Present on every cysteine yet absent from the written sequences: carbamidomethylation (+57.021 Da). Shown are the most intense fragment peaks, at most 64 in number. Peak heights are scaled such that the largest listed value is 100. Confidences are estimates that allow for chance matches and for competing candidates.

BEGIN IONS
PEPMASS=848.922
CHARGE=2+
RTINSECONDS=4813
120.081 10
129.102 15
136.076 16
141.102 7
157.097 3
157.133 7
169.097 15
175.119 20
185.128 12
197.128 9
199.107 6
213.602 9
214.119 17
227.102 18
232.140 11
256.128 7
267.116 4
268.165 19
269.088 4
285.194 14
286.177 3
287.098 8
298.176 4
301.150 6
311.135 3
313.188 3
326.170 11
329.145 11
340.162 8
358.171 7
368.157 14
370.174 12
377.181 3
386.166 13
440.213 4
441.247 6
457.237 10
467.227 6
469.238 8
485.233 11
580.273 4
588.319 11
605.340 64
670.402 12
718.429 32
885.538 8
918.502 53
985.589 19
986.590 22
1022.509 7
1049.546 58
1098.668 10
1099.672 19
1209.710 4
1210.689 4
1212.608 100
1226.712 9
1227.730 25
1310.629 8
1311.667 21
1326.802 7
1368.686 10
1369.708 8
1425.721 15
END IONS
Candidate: GDVGGVYMAELPYLGR
How sure: firm, 99%
Other possibilities: nothing close
Mods: none
Theoretical neutral mass: 1695.8290 Da
Cleavages seen: 10 of 15
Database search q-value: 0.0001
Precursor neutral mass: 1695.829 Da
Explained peaks: 129.102 = internal-VG-CO | 136.076 = imm. Y | 157.097 = internal-VG | 175.119 = y1 | 214.119 = internal-VGG | 232.140 = y2 | 301.150 = a4 | 311.135 = b4-H2O | 313.188 = internal-VGGV | 329.145 = b4 | 358.171 = a5 | 368.157 = b5-H2O | 377.181 = internal-GGVY | 386.166 = b5 | 457.237 = a6 | 467.227 = b6-H2O | 485.233 = b6 | 588.319 = y5-NH3 | 605.340 = y5 | 718.429 = y6 | 918.502 = y8 | 1049.546 = y9 | 1212.608 = y10 | 1311.667 = y11 | 1368.686 = y12 | 1425.721 = y13

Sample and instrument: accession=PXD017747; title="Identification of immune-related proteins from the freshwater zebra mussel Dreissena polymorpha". Species: Dreissena polymorpha. Digestion was done with trypsin. Tandem mass spectra were obtained on Q Exactive HF.